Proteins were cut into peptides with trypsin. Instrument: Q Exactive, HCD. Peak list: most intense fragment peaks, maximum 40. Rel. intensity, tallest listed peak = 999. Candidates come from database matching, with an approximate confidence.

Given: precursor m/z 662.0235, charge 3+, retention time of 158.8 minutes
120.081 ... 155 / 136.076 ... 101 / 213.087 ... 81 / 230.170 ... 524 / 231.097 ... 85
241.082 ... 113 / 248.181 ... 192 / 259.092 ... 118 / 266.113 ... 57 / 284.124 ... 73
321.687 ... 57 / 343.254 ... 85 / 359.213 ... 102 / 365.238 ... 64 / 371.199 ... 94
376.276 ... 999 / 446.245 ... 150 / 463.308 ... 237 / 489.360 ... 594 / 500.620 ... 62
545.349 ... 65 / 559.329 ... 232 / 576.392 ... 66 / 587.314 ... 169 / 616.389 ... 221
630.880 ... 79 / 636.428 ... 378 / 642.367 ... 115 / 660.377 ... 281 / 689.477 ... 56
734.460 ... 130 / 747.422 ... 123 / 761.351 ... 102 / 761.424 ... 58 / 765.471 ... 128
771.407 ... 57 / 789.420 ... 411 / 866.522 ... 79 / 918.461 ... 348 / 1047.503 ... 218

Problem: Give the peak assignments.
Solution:
376.276: y1 +K[TMT6plex]
489.360: y2 +L
636.428: y3 +F
765.471: y4 +E
866.522: y5 +T
359.213: b1 +[TMT6plex]-E
446.245: b2 +S
559.329: b3 +L
660.377: b4 +T
789.420: b5 +E
918.461: b6 +E
1047.503: b7 +E
642.367: b4-H2O
771.407: b5-H2O
761.424: a5
213.087: int(TE-H2O)
231.097: int(TE)
241.082: int(EE-H2O)
259.092: int(EE)
120.081: immonium F
230.170: cleaved tag

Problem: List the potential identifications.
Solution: [TMT6plex]-ESLTEEEATEFLK[TMT6plex] (prob. 99%)

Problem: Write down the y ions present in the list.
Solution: y1, y2, y3, y4 and y5.

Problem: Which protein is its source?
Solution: Death-associated protein kinase 1 (DAPK1, P53355), residues 109 to 121.

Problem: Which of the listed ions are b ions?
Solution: b1, b2, b3, b4, b5, b6 and b7.